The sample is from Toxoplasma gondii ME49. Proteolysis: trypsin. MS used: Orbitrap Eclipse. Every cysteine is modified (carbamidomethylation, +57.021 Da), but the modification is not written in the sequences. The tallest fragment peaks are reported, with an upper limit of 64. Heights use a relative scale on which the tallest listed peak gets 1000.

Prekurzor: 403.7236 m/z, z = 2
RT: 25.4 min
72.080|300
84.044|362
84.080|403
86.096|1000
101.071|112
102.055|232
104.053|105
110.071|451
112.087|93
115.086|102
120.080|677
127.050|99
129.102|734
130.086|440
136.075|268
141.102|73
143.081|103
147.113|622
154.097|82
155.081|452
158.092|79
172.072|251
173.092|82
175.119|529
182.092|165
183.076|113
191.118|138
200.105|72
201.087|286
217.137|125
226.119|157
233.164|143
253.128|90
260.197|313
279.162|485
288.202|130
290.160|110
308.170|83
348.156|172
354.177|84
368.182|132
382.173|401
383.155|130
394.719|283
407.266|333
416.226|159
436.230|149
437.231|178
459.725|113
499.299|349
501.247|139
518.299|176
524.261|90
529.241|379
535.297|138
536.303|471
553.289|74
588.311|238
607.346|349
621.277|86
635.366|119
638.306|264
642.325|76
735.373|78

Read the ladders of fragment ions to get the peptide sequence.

A neutral mass of 805.433 Da follows from the precursor at m/z 403.7236 with charge 2+.

y ladder, read from the C-terminal end, beginning with water plus a proton (19.018):
y1 147.113: +128.095 = K
y2 260.197: +113.084 = L/I
y3 407.266: +147.069 = F
y4 536.303: +129.037 = E
y5 607.346: +71.043 = A
From the last y ion up to MH+: 199.09 = a gap (could be A + Q, in either order)

These steps get as far as [gap 199.09]AEFLK, leaving the gaps open. Mass does not tell L from I, so L stands for either.

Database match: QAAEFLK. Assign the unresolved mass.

QA accounts for the 199.09 gap (calc. 199.096).
The whole peptide comes to 805.433 Da, against 805.433 measured.

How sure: 0.99
Interpreted peaks: 84.044 -> imm. E-H2O, 84.080 -> imm. K-NH3, 86.096 -> imm. L/I, 101.071 -> a1, 102.055 -> imm. E, 115.086 -> internal-AA-CO, 120.080 -> imm. F, 129.102 -> y1-H2O, 130.086 -> y1-NH3, 143.081 -> internal-AA, 147.113 -> y1, 173.092 -> internal-AE-CO, 182.092 -> b2-H2O, 183.076 -> b2-NH3, 200.105 -> b2, 201.087 -> internal-AE, 253.128 -> b3-H2O, 260.197 -> y2, 348.156 -> internal-AEF, 382.173 -> b4-H2O, 383.155 -> b4-NH3, 394.719 -> parent-H2O 2+, 407.266 -> y3, 518.299 -> y4-H2O, 529.241 -> b5-H2O, 536.303 -> y4, 607.346 -> y5, 642.325 -> b6-H2O